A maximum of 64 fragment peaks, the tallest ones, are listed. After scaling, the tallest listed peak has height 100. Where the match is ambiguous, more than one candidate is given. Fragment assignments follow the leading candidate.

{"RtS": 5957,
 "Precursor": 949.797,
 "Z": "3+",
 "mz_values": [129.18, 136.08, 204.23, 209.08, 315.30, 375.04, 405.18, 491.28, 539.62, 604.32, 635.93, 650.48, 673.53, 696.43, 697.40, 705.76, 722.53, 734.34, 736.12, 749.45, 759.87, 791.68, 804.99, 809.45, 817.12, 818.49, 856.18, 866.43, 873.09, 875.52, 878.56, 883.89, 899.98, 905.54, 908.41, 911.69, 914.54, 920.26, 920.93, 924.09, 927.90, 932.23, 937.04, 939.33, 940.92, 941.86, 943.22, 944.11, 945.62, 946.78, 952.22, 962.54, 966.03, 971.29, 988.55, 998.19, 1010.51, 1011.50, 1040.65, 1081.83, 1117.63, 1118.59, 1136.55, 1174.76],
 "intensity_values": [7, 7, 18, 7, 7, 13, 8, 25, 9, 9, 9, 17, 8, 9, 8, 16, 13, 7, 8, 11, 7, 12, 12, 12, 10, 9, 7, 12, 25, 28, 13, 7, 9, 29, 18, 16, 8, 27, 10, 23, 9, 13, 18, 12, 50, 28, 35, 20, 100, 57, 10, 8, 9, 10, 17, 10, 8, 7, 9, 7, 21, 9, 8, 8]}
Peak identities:
y1-H2O 129.18
Imm-Y 136.08
y2 204.23
b2 209.08
y3-H2O 315.30
b7(2+) 405.18
y5 491.28
y6 604.32
b6 696.43
b7 809.45
y8 818.49
y9 875.52
y10 988.55
y11 1117.63
y11 13C 1118.59
b10 1174.76
First choice: AHNEMLLSDYLGETGVEIGDVISAEGK, probability 0.90
Modifications: none
Formula: C122H195N31O45S
Monoisotopic mass: 2846.3644 Da
Intensity explained: 20%
Bond coverage: 11 of 26
Observed mass: 2846.369 Da

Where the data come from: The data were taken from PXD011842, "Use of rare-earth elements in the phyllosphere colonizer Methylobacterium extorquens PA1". The analysed material came from Methylorubrum extorquens PA1. Sample details: strain: PA1; material: bacterial cells; setting: in planta (Arabidopsis thaliana phyllosphere). Cleaved with trypsin. Tandem mass spectra were obtained on Orbitrap Fusion by means of HCD fragmentation. Fragment masses are of low resolution, good to about 0.5 m/z.